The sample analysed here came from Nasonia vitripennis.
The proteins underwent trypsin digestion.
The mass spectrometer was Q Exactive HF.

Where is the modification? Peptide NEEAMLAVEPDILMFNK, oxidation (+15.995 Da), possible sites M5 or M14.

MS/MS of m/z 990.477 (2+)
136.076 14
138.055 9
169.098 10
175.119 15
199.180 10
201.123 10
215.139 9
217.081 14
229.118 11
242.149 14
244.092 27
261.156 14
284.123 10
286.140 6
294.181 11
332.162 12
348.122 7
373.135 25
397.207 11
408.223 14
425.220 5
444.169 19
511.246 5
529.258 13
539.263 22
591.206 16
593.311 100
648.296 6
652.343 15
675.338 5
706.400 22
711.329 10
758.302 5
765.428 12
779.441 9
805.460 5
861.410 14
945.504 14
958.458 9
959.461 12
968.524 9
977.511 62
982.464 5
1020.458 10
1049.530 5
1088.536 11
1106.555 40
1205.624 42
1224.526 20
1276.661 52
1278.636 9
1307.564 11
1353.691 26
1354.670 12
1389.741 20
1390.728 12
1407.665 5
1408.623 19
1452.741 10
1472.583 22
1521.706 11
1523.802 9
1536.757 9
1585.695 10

The site is M5: NEEAM[Oxidation]LAVEPDILMFNK. The assignment to M5 agrees with y8 at 977.511, y10 at 1205.624 and y11 at 1276.661, while the assignment to M14 does not.

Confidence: 99%
Identified fragments:
977.511 → y8
1276.661 → y11
1205.624 → y10
1106.555 → y9
244.092 → b2
373.135 → b3
539.263 → y4
1389.741 → y12
444.169 → b4
591.206 → b5
652.343 → y5
408.223 → y3
261.156 → y2
332.162 → int. AM[Oxidation]L
765.428 → y6
1088.536 → y9-H2O
397.207 → int. AVEP
229.118 → int. VE
201.123 → int. VE-CO
711.329 → b7-CH4SO
1536.757 → y13
348.122 → int. EAM[Oxidation]
758.302 → b7-NH3
Probably co-isolated: SEIQAVEQQYVIPAMFK [z=2] - b2 217.081, y2 294.181, y3 425.220, b5 529.258, y5 593.311, y7 805.460, y8 968.524, y11 1353.691